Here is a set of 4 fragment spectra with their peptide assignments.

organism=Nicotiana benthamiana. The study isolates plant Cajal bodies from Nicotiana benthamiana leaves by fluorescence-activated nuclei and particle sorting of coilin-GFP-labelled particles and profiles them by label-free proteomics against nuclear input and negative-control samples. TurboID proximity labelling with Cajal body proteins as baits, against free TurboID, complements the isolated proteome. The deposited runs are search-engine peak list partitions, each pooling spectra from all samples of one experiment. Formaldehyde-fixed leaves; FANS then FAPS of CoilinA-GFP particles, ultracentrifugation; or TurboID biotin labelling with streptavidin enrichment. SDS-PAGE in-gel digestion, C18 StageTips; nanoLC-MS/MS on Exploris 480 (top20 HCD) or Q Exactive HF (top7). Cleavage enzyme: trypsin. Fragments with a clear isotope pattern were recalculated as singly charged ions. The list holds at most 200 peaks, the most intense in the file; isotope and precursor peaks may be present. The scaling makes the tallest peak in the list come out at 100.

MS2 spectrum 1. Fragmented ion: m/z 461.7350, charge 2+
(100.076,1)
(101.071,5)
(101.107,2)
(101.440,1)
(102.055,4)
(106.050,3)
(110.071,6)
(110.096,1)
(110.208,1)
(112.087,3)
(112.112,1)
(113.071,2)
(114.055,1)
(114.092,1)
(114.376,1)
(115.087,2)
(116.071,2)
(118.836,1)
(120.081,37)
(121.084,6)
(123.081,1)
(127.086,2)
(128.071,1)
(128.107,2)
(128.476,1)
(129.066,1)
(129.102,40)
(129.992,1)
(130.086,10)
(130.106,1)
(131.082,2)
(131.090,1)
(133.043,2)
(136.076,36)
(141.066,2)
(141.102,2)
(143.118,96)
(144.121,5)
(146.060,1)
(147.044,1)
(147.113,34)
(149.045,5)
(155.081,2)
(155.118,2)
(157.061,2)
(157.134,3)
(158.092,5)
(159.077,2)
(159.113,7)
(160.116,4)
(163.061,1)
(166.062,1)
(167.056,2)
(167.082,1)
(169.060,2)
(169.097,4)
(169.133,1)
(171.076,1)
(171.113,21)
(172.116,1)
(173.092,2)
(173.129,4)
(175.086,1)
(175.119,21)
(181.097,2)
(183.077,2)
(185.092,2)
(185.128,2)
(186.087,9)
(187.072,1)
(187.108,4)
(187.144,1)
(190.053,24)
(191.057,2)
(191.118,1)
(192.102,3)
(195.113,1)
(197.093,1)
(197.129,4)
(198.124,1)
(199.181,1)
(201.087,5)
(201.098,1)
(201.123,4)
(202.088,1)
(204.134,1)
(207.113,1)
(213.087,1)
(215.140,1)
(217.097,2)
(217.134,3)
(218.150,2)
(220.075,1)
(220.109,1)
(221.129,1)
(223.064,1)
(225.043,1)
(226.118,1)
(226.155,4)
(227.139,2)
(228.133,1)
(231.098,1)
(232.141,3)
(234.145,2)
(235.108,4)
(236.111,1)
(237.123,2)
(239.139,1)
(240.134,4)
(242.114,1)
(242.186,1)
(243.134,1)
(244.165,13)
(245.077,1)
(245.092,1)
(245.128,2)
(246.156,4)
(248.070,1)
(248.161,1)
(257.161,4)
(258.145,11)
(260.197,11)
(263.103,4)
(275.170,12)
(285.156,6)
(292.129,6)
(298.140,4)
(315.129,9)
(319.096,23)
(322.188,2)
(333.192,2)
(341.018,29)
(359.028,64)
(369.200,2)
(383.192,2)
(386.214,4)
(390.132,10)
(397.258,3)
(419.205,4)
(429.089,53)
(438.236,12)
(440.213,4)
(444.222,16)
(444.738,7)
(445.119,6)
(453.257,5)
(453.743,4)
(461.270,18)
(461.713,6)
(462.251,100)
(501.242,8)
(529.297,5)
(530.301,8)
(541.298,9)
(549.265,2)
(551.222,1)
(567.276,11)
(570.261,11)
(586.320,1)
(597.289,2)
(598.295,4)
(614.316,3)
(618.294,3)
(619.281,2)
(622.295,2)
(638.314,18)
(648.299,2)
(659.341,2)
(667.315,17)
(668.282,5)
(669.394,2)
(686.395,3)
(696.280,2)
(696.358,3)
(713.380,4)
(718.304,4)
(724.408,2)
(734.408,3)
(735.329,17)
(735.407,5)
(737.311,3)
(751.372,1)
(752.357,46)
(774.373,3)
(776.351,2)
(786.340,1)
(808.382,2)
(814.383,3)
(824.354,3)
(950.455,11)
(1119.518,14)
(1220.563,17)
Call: GLNAEYQK
Match confidence: 99%
Error: -0.2 ppm
Explained intensity: 32%
Cleavages seen: 6 of 7
Peak assignments: 101.071 -> Imm-Q, 101.107 -> Imm-K, 102.055 -> Imm-E, 129.102 -> y1-H2O, 130.086 -> y1-NH3, 130.106 -> y1-H2O 13C, 131.090 -> y1-NH3 13C, 136.076 -> Imm-Y, 143.118 -> a2, 144.121 -> a2 13C, 147.113 -> y1, 171.113 -> b2, 172.116 -> b2 13C, 257.161 -> a3, 258.145 -> y2-NH3, 275.170 -> y2, 285.156 -> b3, 315.129 -> int NAE, 438.236 -> y3, 549.265 -> y4-H2O, 567.276 -> y4, 638.314 -> y5, 648.299 -> b6, 735.329 -> y6-NH3, 752.357 -> y6, 776.351 -> b7

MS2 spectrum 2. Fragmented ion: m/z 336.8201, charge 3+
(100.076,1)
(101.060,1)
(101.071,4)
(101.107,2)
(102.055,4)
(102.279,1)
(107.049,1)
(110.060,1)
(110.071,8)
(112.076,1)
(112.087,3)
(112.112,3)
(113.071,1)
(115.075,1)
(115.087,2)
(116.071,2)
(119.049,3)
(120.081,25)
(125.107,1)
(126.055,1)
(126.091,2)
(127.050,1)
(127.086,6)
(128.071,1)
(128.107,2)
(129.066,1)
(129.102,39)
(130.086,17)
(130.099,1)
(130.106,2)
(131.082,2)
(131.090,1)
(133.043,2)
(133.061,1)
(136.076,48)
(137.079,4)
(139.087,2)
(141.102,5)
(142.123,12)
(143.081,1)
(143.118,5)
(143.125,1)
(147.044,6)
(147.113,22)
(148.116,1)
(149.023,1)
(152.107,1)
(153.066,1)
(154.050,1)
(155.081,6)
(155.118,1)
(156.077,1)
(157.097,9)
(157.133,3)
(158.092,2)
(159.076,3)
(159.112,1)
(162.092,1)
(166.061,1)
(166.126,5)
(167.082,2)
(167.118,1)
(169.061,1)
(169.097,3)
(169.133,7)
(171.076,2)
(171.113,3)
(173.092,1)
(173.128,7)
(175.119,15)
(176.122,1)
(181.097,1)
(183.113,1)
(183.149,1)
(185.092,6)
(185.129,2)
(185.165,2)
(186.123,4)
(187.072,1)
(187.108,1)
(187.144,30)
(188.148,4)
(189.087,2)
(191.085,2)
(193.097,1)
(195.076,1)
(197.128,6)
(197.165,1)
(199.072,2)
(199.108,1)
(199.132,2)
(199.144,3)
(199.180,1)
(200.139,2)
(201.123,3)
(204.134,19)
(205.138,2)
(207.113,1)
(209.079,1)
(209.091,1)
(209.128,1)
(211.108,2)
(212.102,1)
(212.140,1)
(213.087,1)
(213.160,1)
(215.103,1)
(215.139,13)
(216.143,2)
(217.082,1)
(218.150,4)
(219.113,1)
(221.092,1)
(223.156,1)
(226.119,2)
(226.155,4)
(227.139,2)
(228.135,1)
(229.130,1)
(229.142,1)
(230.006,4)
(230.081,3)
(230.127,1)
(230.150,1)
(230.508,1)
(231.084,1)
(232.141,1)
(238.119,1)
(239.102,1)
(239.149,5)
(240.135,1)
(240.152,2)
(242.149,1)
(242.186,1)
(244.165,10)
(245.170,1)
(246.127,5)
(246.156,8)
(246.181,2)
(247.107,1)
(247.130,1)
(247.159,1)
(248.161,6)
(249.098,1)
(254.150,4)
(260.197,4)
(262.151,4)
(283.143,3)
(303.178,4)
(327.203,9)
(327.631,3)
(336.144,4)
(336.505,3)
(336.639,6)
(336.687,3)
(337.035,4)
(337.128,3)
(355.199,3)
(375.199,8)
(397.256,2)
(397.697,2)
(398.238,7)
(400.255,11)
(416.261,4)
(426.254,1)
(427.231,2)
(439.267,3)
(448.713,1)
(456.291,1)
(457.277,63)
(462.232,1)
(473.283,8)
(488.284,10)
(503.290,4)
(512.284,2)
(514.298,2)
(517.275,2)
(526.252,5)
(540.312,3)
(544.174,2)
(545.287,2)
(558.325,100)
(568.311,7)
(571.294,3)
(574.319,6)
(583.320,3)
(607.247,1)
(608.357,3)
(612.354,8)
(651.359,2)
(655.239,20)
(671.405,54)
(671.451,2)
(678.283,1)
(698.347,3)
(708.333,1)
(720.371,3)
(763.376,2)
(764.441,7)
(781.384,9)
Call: YM[Oxidation]DADHLK
Match confidence: 90%
Error: +0.2 ppm
Explained intensity: 18%
Cleavages seen: 6 of 7
Peak assignments: 101.107 -> Imm-K, 110.071 -> Imm-H, 129.102 -> y1-H2O, 130.086 -> y1-NH3, 130.106 -> y1-H2O 13C, 136.076 -> Imm-Y, 137.079 -> Imm-Y 13C, 147.113 -> y1, 148.116 -> y1 13C, 199.132 -> y3^2, 242.186 -> y2-H2O, 247.107 -> b2-CH4SO, 260.197 -> y2, 397.256 -> y3, 512.284 -> y4, 583.320 -> y5, 698.347 -> y6, 781.384 -> y7-CH4SO

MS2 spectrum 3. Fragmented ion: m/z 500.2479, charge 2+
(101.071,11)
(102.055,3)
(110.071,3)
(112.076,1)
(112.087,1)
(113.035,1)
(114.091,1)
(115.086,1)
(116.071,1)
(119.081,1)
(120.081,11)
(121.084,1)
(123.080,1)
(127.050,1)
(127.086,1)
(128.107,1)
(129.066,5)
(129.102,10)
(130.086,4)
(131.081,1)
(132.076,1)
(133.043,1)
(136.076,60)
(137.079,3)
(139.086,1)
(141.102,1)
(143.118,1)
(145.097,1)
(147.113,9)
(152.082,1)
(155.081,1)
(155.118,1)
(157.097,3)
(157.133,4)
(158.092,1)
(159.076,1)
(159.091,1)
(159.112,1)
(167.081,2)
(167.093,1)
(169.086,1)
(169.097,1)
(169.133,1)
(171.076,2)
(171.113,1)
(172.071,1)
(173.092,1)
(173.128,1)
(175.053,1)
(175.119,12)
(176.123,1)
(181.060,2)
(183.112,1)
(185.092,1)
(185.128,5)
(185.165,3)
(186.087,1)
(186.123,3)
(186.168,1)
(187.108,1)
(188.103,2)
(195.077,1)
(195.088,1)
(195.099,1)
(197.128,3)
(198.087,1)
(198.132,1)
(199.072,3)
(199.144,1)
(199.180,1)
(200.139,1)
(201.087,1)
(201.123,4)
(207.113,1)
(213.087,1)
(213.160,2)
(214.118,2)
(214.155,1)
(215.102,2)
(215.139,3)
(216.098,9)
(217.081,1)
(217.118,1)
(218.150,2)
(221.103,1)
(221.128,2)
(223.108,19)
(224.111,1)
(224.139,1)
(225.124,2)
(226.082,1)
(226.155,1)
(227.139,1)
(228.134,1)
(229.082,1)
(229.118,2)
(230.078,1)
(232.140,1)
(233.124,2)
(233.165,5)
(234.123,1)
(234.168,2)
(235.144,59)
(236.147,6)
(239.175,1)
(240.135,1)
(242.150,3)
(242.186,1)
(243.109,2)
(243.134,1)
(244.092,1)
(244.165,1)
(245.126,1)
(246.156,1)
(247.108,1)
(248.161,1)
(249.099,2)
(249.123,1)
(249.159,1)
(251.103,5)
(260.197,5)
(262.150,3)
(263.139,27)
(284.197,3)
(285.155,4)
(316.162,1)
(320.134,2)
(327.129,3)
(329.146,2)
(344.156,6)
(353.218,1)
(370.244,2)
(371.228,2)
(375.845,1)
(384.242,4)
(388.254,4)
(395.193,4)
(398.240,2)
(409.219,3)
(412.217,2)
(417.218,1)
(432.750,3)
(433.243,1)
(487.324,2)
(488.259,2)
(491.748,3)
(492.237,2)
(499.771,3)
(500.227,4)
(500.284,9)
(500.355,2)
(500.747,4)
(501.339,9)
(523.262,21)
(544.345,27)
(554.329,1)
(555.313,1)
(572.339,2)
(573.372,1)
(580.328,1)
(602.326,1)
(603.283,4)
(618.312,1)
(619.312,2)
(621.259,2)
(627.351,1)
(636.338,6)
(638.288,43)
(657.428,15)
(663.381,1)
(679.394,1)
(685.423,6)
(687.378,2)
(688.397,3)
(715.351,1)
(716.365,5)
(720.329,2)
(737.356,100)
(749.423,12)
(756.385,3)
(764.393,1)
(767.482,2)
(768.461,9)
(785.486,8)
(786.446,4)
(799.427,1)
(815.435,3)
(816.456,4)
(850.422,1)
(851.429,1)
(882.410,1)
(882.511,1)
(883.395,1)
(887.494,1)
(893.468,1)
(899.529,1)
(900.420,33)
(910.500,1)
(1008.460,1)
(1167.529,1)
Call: VYVDNFSR
Match confidence: 99%
Error: -0.9 ppm
Explained intensity: 48%
Cleavages seen: 7 of 7
Peak assignments: 112.087 -> Imm-R-NH3, 120.081 -> Imm-F, 121.084 -> Imm-F 13C, 136.076 -> Imm-Y, 137.079 -> Imm-Y 13C, 158.092 -> y1-NH3, 175.119 -> y1, 176.123 -> y1 13C, 187.108 -> int VD-CO, 215.102 -> int VD, 230.078 -> int DN, 235.144 -> a2, 236.147 -> a2 13C, 245.126 -> b2-H2O, 262.150 -> y2, 263.139 -> b2, 329.146 -> int VDN, 409.219 -> y3, 523.262 -> y4, 621.259 -> y5-NH3, 638.288 -> y5, 720.329 -> b6-H2O, 737.356 -> y6, 882.410 -> y7-H2O, 883.395 -> y7-NH3, 900.420 -> y7

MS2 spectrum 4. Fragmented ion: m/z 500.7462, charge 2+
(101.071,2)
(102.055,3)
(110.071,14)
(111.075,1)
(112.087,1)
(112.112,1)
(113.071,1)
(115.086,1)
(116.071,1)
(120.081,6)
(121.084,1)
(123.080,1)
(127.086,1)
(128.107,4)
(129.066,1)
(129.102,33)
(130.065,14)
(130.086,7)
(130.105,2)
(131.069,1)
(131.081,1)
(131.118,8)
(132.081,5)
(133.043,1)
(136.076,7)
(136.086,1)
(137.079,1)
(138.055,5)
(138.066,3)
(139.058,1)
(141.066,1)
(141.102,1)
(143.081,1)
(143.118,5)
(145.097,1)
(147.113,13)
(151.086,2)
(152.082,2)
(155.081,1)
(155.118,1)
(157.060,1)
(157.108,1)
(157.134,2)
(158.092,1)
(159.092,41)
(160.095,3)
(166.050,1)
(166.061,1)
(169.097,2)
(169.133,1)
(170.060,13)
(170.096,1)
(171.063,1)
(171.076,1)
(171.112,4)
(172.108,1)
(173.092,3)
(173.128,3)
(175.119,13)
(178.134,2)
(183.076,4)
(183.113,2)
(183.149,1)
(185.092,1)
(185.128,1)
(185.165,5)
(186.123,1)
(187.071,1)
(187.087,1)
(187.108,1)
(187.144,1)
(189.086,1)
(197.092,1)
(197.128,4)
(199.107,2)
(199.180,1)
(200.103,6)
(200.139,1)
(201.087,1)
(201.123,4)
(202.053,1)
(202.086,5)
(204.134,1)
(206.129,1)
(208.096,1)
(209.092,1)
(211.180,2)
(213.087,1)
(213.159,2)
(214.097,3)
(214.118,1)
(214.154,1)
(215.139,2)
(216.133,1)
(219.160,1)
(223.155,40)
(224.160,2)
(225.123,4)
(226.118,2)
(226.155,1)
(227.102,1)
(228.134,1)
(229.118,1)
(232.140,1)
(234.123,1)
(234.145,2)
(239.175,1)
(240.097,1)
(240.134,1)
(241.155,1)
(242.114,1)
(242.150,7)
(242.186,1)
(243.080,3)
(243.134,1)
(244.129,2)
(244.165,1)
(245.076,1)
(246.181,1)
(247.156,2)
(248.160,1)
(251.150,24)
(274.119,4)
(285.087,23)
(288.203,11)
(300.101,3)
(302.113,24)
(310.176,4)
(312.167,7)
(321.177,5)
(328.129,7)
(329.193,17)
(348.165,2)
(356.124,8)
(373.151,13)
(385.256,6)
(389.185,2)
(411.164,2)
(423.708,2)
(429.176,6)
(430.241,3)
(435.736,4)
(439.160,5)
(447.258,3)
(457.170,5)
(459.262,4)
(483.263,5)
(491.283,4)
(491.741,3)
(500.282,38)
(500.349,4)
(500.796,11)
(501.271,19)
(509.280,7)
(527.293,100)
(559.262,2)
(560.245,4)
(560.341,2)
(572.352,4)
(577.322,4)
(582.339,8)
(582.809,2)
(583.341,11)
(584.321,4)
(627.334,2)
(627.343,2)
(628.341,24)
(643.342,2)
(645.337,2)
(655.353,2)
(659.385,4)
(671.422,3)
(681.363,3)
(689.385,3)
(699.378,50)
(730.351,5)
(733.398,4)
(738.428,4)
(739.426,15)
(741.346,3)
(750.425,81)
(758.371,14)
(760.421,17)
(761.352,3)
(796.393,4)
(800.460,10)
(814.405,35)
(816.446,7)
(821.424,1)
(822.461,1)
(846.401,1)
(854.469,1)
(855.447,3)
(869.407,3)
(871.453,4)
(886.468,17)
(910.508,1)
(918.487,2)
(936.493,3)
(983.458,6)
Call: WDATPTPGR
Match confidence: 99%
Error: +0.5 ppm
Explained intensity: 30%
Cleavages seen: 8 of 8
Peak assignments: 112.087 -> Imm-R-NH3, 157.108 -> y1-H2O, 158.092 -> y1-NH3, 159.092 -> Imm-W, 160.095 -> Imm-W 13C, 175.119 -> y1, 232.140 -> y2, 274.119 -> a2, 302.113 -> b2, 312.167 -> y3-NH3, 329.193 -> y3, 373.151 -> b3, 430.241 -> y4, 491.741 -> p-H2O^2, 509.280 -> y5-H2O, 527.293 -> y5, 628.341 -> y6, 681.363 -> y7-H2O, 699.378 -> y7, 796.393 -> y8-H2O, 814.405 -> y8